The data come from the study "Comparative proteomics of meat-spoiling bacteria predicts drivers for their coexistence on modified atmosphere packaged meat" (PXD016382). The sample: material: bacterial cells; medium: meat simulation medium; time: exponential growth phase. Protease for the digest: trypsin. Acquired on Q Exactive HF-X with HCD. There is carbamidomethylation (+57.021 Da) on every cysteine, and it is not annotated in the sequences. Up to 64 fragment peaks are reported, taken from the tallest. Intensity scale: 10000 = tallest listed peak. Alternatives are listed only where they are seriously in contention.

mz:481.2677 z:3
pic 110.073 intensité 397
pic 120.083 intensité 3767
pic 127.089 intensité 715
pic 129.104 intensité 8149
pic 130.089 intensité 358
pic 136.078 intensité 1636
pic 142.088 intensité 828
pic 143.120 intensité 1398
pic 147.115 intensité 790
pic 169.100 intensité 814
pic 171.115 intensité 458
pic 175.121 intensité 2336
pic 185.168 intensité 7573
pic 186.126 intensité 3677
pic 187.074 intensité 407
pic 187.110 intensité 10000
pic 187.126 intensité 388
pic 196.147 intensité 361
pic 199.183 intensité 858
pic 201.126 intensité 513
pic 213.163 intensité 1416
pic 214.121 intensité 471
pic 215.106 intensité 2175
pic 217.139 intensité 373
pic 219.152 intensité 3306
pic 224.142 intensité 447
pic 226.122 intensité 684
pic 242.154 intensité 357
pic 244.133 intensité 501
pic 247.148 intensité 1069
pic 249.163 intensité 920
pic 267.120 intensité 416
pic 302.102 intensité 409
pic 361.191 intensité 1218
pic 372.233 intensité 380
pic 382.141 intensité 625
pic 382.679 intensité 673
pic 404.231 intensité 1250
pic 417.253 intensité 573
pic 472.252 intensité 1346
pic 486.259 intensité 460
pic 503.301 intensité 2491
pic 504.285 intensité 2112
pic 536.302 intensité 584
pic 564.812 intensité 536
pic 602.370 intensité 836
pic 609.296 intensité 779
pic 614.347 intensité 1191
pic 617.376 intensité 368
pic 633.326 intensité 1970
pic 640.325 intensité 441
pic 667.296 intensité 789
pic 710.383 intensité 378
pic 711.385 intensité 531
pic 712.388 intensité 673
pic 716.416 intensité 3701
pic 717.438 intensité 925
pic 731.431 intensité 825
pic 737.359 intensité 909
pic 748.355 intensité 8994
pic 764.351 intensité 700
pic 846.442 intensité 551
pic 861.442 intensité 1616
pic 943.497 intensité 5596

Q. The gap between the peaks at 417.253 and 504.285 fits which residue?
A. A gap of 87.032 fits serine (S), residue mass 87.032.

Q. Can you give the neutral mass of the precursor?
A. Mass (neutral) 1440.781 Da, computed as (m/z − 1.00728) × 3.

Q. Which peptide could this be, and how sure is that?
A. DVVGKPDNLSIER
Confidence: confident
Lower-ranked matches: n/a

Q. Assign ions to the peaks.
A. y1 = 175.121, a2 = 187.110, b2 = 215.106, y4-NH3 2+ = 244.133, y3 = 417.253, y8 2+ = 472.252, y4 = 504.285, y9 2+ = 536.302, y10 2+ = 564.812, y11 2+ = 614.347, y5 = 617.376, y7 = 846.442, y8 = 943.497
Likely co-fragmented peptide: FVNVVATGR, charge 2, m/z 481.78; its peaks: b2 = 247.148, b3 = 361.191, y4 = 404.231, y5 = 503.301, y6 = 602.370, y7 = 716.416